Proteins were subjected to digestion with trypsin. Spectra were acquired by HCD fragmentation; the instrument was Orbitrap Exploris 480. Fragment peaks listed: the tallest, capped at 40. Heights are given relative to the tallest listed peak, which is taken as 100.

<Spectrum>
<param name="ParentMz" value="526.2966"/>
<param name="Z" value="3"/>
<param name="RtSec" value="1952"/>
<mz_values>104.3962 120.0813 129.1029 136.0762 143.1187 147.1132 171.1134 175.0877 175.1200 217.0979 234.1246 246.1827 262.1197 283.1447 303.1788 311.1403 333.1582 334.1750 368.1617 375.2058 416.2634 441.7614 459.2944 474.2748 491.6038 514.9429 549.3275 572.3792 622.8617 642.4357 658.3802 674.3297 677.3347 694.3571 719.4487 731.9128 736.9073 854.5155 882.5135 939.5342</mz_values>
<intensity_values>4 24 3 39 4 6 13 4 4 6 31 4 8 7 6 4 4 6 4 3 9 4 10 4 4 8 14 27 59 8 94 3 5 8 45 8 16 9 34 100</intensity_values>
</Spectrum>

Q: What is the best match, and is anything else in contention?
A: NFAFSRPDLLIAGR
Assignment confidence: 0.99

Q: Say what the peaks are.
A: 120.0813 (Imm-F), 175.1200 (y1), 234.1246 (a2), 262.1197 (b2), 303.1788 (y3), 333.1582 (b3), 416.2634 (y4), 549.3275 (y10^2), 622.8617 (y11^2), 642.4357 (y6), 658.3802 (y12^2), 731.9128 (y13^2), 854.5155 (y8)
Probable co-eluting peptide: IGYFLNVVK, charge 2, m/z 526.81; its peaks: 147.1132 (y1), 171.1134 (b2), 246.1827 (y2), 334.1750 (b3), 459.2944 (y4), 572.3792 (y5), 719.4487 (y6), 882.5135 (y7), 939.5342 (y8)